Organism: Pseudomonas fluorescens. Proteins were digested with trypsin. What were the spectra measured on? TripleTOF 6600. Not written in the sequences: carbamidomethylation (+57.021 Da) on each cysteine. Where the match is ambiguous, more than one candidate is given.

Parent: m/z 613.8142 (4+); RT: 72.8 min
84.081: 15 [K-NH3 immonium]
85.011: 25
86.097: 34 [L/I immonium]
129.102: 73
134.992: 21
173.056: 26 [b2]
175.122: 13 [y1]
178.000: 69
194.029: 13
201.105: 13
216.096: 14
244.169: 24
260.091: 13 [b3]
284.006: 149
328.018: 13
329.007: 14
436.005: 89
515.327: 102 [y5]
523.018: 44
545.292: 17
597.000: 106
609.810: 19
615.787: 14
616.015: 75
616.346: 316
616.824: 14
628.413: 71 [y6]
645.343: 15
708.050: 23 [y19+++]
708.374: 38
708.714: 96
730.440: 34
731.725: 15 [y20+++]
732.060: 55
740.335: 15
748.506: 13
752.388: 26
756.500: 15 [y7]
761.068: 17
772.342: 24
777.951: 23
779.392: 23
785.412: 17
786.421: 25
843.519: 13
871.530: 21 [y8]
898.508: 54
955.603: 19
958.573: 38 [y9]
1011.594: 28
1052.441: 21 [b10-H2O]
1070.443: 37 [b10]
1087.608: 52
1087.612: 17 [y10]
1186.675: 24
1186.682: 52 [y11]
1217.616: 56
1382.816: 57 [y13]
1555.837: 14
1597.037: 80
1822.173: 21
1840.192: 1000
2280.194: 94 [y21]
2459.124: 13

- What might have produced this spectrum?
  DGSAYEFKGDPVVESDKIGIAVR
ID confidence: 99%
Other contenders: none found

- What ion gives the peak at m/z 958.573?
  m/z 958.573, ion y9, the last 9 residues (SDKIGIAVR), charge 1+.

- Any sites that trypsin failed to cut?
  The peptide has 2, after K8 and K17.

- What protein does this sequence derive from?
  ABC transporter substrate-binding protein (CIB54_11305, A0A2N1E816), residues 193 to 215 (shared; other genes: 6).